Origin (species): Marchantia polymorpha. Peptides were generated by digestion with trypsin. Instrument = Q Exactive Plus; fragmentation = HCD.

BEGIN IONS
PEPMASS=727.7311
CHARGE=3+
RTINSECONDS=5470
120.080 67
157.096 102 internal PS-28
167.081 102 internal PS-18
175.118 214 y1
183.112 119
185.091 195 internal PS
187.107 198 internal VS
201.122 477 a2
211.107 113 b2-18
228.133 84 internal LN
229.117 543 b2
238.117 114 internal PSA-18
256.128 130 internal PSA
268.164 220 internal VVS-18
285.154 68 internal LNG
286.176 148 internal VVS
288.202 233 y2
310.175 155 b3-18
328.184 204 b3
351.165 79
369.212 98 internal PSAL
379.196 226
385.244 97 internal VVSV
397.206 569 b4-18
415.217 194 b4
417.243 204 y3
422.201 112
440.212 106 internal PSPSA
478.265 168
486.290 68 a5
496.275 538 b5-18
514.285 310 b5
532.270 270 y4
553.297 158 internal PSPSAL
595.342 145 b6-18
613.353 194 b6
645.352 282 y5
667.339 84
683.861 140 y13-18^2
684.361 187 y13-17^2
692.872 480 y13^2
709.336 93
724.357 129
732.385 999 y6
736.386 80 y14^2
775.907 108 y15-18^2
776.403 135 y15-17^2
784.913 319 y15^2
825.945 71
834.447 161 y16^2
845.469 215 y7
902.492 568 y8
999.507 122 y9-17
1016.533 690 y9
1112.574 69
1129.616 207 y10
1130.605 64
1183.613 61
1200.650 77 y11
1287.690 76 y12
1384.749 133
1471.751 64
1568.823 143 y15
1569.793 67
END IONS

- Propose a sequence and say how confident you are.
  EVVSVVPSPSALNGLSLDEIR
Certainty: 0.99

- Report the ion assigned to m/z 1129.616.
  Assignment for m/z 1129.616: y10, i.e. the last 10 residues (LNGLSLDEIR), charge 1+.

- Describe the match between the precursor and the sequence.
  The deviation from the calculated m/z of 727.7302 is +1.2 ppm.

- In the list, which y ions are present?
  y1, y2, y3, y4, y5, y6, y7, y8, y9, y10, y11, y12, y13, y14, y15 and y16.